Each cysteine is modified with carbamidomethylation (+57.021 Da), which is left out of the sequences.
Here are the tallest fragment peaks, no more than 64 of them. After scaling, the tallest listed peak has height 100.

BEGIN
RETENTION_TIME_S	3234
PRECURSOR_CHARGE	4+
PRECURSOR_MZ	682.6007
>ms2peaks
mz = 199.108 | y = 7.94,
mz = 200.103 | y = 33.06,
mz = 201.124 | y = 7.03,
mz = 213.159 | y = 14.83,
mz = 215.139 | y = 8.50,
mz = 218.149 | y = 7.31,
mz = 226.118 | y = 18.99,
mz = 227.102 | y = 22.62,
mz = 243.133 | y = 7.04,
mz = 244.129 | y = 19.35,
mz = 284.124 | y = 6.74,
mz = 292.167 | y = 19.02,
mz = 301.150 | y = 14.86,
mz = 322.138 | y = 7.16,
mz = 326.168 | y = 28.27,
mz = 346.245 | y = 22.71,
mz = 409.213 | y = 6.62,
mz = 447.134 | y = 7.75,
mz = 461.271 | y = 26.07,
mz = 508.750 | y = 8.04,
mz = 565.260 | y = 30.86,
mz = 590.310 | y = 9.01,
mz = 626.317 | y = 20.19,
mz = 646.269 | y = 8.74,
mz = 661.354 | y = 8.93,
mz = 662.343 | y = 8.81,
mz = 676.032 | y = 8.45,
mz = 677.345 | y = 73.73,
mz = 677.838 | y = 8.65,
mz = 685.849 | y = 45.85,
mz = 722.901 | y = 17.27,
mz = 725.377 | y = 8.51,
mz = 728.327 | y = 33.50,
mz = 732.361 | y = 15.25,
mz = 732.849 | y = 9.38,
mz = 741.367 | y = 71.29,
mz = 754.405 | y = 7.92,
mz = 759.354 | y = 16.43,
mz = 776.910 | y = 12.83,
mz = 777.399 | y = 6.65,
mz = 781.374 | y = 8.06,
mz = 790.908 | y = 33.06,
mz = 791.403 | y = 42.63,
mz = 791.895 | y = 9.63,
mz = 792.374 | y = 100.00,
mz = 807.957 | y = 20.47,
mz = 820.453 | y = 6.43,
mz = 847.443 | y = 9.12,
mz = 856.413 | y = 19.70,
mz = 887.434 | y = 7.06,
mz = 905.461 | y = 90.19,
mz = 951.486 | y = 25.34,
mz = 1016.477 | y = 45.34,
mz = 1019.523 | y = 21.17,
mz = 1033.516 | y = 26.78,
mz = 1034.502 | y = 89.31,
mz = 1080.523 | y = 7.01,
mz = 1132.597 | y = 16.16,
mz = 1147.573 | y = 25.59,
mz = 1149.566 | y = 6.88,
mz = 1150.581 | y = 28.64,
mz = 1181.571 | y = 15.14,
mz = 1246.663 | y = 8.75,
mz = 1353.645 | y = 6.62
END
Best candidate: SAYKDYKPEVTAQVIQ[+0.9840]LDSEDKAK
Conf.: 50%
Alternative assignments: SAYKDYKPEVTAQVIQLDSEDKAK with an M+1 precursor (prob. 45%)
Protein match: Foldase protein PrsA (prsA, Q8CVC6); Protein positions: 138-161; Measured neutral mass: 2726.374 Da
Identified fragments, taking the likeliest candidate: 199.108 (internal PE-CO), 200.103 (internal AQ), 201.124 (y(2)-NH3+), 213.159 (internal VI), 215.139 (internal IQ[+0.9840]-CO), 218.149 (y(2)+), 227.102 (internal PE), 243.133 (internal IQ[+0.9840]), 244.129 (internal KD), 292.167 (internal YK), 301.150 (internal TAQ), 322.138 (b(3)+), 326.168 (internal PEV), 346.245 (y(3)+), 447.134 (internal DSED), 461.271 (y(4)+), 508.750 (y(9)-H2O++), 565.260 (b(5)+), 590.310 (y(5)+), 626.317 (internal PEVTAQ), 677.345 (y(6)+), 728.327 (b(6)+), 732.361 (b(13)-H2O++), 732.849 (b(13)-NH3++), 741.367 (b(13)++), 790.908 (b(14)++), 791.403 (b(14)++ M+1), 792.374 (y(7)+), 847.443 (b(15)++), 856.413 (b(7)+), 887.434 (y(8)-H2O+), 905.461 (y(8)+), 1016.477 (y(9)-H2O+), 1034.502 (y(9)+), 1147.573 (y(10)+), 1181.571 (b(10)+), 1246.663 (y(11)+), 1353.645 (b(12)+)

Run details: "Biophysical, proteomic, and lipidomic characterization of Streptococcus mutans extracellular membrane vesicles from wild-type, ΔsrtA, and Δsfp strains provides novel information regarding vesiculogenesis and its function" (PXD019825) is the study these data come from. Sample source (organism): Streptococcus mutans serotype C. Sample conditions: material: cytoplasmic membrane; medium: Terleckyj defined medium; genotype: sfp deletion. Proteins were subjected to digestion with trypsin. Which instrument? Q Exactive HF.